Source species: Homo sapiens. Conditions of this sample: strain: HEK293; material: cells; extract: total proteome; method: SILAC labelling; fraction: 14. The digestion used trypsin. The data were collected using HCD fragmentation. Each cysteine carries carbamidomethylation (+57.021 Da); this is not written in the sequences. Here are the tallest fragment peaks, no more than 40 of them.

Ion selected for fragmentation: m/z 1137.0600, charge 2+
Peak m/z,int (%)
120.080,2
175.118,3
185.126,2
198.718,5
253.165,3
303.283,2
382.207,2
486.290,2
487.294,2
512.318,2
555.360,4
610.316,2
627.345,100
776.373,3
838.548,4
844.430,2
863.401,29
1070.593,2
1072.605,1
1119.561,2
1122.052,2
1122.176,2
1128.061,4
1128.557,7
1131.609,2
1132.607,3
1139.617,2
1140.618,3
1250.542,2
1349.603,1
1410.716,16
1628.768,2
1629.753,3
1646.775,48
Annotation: [(175.118, "y1 +R"), (776.373, "y7"), (863.401, "y8 +S"), (1250.542, "y12"), (1349.603, "y13 +V"), (1646.775, "y16 +PSL"), (512.318, "b4"), (627.345, "b5 +D"), (1410.716, "b13"), (1628.768, "y16-H2O"), (1629.753, "y16-NH3"), (253.165, "b2-NH3"), (382.207, "b3-NH3"), (610.316, "b5-NH3"), (1128.061, "parent-H2O^2"), (1128.557, "parent-NH3^2")]
Plausible peptides:
1) LRELDPSLVSANDSPSGMQTR (90%)
Monoisotopic mass: 2272.1118 Da; Mass error: -2.8 ppm; Bond coverage: 7 of 20; Protein: Telomere-associated protein RIF1 (RIF1, Q5UIP0); Protein positions: 2148-2168; Precursor neutral mass: 2272.105 Da; Order not fixed by the main ion series: L1-L4, P6-L8, S10-D13, P15-T20